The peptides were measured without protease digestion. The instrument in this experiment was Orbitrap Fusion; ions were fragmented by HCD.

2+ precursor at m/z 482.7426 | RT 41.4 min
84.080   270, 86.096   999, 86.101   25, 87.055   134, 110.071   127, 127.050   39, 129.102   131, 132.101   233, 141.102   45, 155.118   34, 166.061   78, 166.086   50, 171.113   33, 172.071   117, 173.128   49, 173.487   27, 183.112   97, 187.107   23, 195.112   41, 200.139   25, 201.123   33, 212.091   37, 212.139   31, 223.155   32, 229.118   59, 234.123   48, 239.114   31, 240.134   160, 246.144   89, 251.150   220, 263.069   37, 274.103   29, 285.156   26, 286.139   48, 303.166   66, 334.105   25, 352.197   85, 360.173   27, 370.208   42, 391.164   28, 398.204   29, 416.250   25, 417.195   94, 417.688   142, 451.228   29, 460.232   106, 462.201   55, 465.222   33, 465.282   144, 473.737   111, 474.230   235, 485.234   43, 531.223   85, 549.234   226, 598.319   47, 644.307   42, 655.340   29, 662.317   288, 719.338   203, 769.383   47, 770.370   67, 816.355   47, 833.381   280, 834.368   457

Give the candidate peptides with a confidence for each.
KM[Oxidation]DASLGNL
ID confidence: 0.99

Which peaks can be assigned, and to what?
Imm-K-NH3 (84.080), Imm-L/I (86.096), Imm-N (87.055), y1 (132.101), int. LG (171.113), int. GN (172.071), int. SL-CO (173.128), int. SL-H2O (183.112), int. SL (201.123), b2-CH4SO (212.139), y2-NH3 (229.118), y2 (246.144), int. M[Oxidation]D (263.069), int. DAS (274.103), y3-H2O (285.156), y3-NH3 (286.139), y3 (303.166), int. M[Oxidation]DA (334.105), b7 2+ (360.173), b3 (391.164), b4-CH4SO (398.204), y4 (416.250), b8 2+ (417.195), b4 (462.201), p-H2O 2+ (473.737), p-NH3 2+ (474.230), b5-CH4SO (485.234), b5-H2O (531.223), b5 (549.234), b6-CH4SO (598.319), b6-H2O (644.307), b7-CH4SO (655.340), b6 (662.317), b7 (719.338), b8-CH4SO (769.383), b8-NH3 (816.355), b8 (833.381)

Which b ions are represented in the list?
b3, b4, b5, b6, b7 and b8.

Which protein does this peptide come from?
Protein FAM3C (FAM3C, Q92520), residues 30 to 38.